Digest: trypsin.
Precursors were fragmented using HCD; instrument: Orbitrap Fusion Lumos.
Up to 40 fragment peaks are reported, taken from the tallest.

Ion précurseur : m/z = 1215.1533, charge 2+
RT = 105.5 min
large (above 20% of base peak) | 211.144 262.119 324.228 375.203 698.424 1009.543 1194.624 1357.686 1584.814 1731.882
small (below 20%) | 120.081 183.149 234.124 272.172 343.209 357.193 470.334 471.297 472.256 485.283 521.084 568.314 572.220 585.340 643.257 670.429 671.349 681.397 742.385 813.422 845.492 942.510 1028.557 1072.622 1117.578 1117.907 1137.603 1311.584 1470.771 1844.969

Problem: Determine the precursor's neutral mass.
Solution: The expression (m/z − 1.00728) × 2 evaluates to 2428.292 Da.

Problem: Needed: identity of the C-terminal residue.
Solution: R, that is, arginine.

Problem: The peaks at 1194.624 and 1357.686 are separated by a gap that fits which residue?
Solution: Taking the difference yields 163.062, in agreement with tyrosine (Y), residue mass 163.063.

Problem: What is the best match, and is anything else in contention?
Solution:
1. NFLPILFNLYGQPVAAGEAAAPR (prob. 0.99)

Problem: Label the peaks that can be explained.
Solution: 120.081: immonium F; 183.149: LP-CO internal; 211.144: LP internal; 234.124: a2; 262.119: b2; 272.172: y2; 324.228: LPI internal; 343.209: y3; 357.193: b3-H2O; 375.203: b3; 471.297: FLPI internal; 472.256: b4; 485.283: y5; 568.314: b5-NH3; 585.340: b5; 670.429: a6; 671.349: y7; 681.397: b6-NH3; 698.424: b6; 742.385: y8; 813.422: y9; 845.492: b7; 942.510: b8-NH3; 1009.543: y11; 1072.622: b9; 1137.603: y12; 1194.624: y13; 1357.686: y14; 1470.771: y15; 1584.814: y16; 1731.882: y17; 1844.969: y18

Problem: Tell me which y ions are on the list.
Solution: y2, y3, y5, y7, y8, y9, y11, y12, y13, y14, y15, y16, y17 and y18.

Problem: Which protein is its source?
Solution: RRP12-like protein (Rrp12, Q6P5B0), residues 689 to 711.